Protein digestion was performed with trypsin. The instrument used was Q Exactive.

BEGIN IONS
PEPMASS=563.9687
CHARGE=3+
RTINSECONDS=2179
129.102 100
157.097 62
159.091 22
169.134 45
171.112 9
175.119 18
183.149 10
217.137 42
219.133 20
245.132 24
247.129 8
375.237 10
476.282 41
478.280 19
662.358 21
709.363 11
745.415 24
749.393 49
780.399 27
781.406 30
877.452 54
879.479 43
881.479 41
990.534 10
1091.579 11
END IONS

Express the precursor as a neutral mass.
Subtract 1.00728 from the m/z and multiply the result by 3: 1688.884 Da.

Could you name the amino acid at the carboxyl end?
Arginine [R].

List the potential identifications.
GVASGVQTLQSWTSLR (99%)

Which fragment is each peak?
175.119 is y1 +R, 375.237 is y3 +SL, 476.282 is y4 +T, 662.358 is y5 +W, 749.393 is y6 +S, 877.452 is y7 +Q, 990.534 is y8 +L, 1091.579 is y9 +T, 157.097 is b2 +GV, 129.102 is a2, 171.112 is internal VA, 159.091 is imm W

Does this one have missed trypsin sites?
Count: 0.

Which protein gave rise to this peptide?
Uncharacterized protein (TGVEG_229640, B9Q5U8), residues 690 to 705 (shared; other genes: 1).

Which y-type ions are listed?
y1, y3, y4, y5, y6, y7, y8 and y9.

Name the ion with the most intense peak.
At m/z 129.102 the ion is a2, which denotes the first 2 residues (GV), charge 1+, minus CO.